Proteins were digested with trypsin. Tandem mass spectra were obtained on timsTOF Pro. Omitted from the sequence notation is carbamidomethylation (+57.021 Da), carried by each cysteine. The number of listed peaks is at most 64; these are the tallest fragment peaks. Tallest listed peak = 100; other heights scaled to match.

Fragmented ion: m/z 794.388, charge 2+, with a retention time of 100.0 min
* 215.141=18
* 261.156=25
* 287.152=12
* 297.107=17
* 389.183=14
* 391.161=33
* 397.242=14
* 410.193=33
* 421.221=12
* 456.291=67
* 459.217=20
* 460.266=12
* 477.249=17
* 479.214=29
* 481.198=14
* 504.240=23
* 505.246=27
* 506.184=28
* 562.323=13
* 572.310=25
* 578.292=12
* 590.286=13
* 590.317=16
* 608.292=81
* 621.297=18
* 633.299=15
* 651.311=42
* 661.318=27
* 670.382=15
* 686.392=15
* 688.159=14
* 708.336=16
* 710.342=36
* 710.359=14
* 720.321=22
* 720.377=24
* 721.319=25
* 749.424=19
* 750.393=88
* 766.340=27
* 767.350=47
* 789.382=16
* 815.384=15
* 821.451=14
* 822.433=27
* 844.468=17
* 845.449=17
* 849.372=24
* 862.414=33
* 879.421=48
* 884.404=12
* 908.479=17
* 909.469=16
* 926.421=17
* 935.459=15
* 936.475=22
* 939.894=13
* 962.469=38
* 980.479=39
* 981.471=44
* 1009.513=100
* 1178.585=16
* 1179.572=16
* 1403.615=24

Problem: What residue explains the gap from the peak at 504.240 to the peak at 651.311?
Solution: Taking the difference yields 147.071, in agreement with phenylalanine (F), residue mass 147.068.

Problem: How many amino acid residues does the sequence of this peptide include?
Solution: 13 residues in total.

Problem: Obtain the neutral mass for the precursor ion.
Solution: Result 1586.761 Da; calc: (m/z − 1.00728) × 2.

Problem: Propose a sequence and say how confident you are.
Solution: FIDQFDLTPTLYD - 99%

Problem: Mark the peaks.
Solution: 261.156 b2 | 297.107 y2 | 391.161 int DQF | 410.193 y3 | 504.240 b4 | 506.184 int DQFD | 590.286 y5-H2O | 608.292 y5 | 633.299 b5-H2O | 651.311 b5 | 766.340 b6 | 822.433 y7 | 879.421 b7 | 962.469 b8-H2O | 980.479 b8 | 1178.585 b10

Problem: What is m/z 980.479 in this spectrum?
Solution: Peak at m/z 980.479, assigned b8: the first 8 residues (FIDQFDLT), charge 1+.

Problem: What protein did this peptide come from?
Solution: Uncharacterized protein C1805.10 (SPAC1805.10, Q9UTG5), residues 515 to 527.

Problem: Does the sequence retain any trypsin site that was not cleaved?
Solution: Count: 0.

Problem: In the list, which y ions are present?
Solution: y2, y3, y5 and y7.